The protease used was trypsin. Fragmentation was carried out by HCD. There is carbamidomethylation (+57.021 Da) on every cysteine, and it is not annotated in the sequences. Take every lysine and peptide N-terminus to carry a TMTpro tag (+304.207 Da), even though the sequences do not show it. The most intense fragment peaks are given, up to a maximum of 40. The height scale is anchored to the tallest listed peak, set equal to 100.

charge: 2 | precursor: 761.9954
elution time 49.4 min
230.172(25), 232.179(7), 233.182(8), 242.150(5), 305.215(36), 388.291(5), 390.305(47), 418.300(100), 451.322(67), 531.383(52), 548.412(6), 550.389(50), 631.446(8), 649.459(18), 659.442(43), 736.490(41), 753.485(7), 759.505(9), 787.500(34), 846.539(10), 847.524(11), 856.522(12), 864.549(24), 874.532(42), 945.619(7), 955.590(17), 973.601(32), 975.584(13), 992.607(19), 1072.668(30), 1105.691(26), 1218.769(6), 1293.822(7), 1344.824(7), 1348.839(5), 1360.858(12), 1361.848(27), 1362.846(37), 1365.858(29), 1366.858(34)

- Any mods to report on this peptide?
  No, none to report.

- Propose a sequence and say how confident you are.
  ILQQSVVK
ID confidence: 99%

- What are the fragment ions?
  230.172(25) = unassigned, 232.179(7) = unassigned, 233.182(8) = unassigned, 242.150(5) = internal LQ, 305.215(36) = tag ion, 388.291(5) = unassigned, 390.305(47) = a1, 418.300(100) = b1, 451.322(67) = y1, 531.383(52) = b2, 548.412(6) = unassigned, 550.389(50) = y2, 631.446(8) = a3, 649.459(18) = y3, 659.442(43) = b3, 736.490(41) = y4, 753.485(7) = prec-NH3²⁺, 759.505(9) = a4, 787.500(34) = b4, 846.539(10) = y5-H2O, 847.524(11) = y5-NH3, 856.522(12) = b5-H2O, 864.549(24) = y5, 874.532(42) = b5, 945.619(7) = unassigned, 955.590(17) = b6-H2O, 973.601(32) = b6, 975.584(13) = y6-NH3, 992.607(19) = y6, 1072.668(30) = b7, 1105.691(26) = y7, 1218.769(6) = unassigned, 1293.822(7) = unassigned, 1344.824(7) = unassigned, 1348.839(5) = unassigned, 1360.858(12) = unassigned, 1361.848(27) = unassigned, 1362.846(37) = unassigned, 1365.858(29) = unassigned, 1366.858(34) = unassigned

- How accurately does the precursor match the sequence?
  The expected m/z is 761.9943, making the error +1.5 ppm.